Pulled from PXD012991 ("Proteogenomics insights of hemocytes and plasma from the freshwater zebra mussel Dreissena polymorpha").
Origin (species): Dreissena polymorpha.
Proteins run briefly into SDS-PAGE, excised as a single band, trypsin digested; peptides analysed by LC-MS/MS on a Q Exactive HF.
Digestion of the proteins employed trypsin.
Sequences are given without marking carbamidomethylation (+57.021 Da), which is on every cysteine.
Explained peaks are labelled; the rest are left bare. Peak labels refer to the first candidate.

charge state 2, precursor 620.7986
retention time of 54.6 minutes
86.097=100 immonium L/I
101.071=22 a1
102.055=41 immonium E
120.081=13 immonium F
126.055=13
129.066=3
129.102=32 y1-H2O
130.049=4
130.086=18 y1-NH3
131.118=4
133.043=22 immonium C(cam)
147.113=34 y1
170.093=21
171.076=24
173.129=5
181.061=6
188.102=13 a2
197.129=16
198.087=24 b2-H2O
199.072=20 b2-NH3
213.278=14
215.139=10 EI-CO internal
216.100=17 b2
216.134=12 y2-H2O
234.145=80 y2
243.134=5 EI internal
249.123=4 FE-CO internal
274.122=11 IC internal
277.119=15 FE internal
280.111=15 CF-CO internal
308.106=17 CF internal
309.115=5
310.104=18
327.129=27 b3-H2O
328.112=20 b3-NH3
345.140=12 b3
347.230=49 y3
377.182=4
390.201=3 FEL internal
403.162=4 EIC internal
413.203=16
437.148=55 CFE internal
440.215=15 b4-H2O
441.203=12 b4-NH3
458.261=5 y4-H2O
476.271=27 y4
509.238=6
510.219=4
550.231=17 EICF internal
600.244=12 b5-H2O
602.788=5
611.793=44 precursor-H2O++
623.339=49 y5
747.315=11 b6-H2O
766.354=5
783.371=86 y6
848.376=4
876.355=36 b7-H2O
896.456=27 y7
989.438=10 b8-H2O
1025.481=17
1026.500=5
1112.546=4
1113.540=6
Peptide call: QSEICFELSK (0.99)
Molecular formula: C53H85N13O19S
Theoretical neutral mass: 1239.5805 Da
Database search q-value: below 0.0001
Protein: Uncharacterized protein (DPMN_101509, A0A9D4R964)
Location: 101-110
Organism: Dreissena polymorpha
Neutral mass: 1239.583 Da
Residues the ladder does not order: Q1-S2